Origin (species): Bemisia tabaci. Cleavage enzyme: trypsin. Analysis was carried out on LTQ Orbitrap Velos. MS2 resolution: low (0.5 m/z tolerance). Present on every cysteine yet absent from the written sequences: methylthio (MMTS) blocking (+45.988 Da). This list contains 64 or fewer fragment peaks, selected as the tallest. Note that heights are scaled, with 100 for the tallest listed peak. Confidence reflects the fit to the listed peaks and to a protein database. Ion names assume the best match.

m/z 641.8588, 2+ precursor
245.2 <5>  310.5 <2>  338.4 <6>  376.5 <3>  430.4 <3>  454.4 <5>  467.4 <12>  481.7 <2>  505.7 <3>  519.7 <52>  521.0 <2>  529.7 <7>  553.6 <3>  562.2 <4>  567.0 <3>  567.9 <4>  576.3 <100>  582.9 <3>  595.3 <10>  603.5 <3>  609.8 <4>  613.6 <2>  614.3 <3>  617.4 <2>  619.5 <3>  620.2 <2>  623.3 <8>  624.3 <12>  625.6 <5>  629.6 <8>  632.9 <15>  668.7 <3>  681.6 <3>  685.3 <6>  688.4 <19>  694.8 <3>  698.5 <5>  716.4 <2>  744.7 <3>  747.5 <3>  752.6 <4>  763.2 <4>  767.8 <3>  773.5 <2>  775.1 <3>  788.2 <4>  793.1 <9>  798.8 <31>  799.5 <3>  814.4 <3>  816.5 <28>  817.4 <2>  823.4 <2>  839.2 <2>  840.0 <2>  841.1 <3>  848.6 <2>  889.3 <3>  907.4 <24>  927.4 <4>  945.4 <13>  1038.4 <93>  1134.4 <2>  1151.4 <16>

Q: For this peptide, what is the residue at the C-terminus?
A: Leucine or isoleucine (L/I).

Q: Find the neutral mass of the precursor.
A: M = (m/z − 1.00728) × 2 = 1281.703 Da.

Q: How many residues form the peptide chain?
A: Its length is 11 residues.

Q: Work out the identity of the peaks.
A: y2 +LL 245.2, y6 688.4, y7 +K 816.5, y8 +E 945.4, b4 467.4, b5 +K 595.3, b7 +PT 793.1, b8 +N 907.4, b9 +M 1038.4, b9^2 519.7, b10 +L 1151.4, b10^2 576.3, y8-H2O 927.4, p-H2O^2 632.9, y7 isotope 817.4

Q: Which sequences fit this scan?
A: (-17.03)-QLIEKPTNMLL [99%]

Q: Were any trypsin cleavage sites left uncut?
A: Zero missed sites.

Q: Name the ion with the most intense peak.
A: The ion at m/z 576.3 is b10^2, corresponding to the first 10 residues (QLIEKPTNML), charge 2+.

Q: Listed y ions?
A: y2, y6, y7 and y8.